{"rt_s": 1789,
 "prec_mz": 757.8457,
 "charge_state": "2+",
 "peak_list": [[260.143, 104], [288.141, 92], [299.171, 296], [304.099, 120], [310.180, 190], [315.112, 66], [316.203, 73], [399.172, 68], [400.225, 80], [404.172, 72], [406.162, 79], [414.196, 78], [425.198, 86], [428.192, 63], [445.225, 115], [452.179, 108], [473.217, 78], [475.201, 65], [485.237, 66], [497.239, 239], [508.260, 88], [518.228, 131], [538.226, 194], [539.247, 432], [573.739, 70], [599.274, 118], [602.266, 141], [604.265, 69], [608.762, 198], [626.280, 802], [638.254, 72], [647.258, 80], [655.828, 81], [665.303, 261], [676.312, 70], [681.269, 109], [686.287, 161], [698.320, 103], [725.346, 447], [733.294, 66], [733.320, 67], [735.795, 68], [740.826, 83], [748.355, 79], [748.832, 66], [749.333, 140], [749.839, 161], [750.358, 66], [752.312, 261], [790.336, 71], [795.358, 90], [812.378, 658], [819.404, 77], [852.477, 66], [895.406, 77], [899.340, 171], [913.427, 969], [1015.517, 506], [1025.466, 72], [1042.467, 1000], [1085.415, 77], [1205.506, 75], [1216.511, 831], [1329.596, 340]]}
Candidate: GQLC(pam)ETSVSNDYK
Probability: 99%
Mods: propionamide on C4 | Chemical formula: C62H99N17O25S | Cleavages seen: 10 of 12 | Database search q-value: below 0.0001 | Protein match: Protein arginine N-methyltransferase 8 (PRMT8, Q9NR22) | Location: 380-392 | Observed mass: 1513.677 Da | Order not fixed by the main ion series: G1-Q2, Y12-K13
Peak labels: 299.171: b3 | 304.099: C(pam)E internal | 310.180: y2 | 425.198: y3 | 445.225: a4 | 473.217: b4 | 518.228: LC(pam)ET internal | 539.247: y4 | 602.266: b5 | 608.762: y10²⁺ | 626.280: y5 | 665.303: y11²⁺ | 686.287: b6-NH3 | 725.346: y6 | 748.832: prec-H2O²⁺ | 749.333: prec-NH3²⁺ | 749.839: prec-NH3²⁺ 13C | 790.336: b7 | 795.358: y7-NH3 | 812.378: y7 | 895.406: y8-H2O | 913.427: y8 | 1042.467: y9 | 1205.506: b11 | 1216.511: y10 | 1329.596: y11

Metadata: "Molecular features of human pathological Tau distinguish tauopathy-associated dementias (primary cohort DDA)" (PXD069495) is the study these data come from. Source species: Homo sapiens. Recorded for this sample: material: cerebral cortex; clinical group: chronic traumatic encephalopathy; extract: sarkosyl-insoluble fraction. Digestion was done with trypsin. Spectra from timsTOF Pro.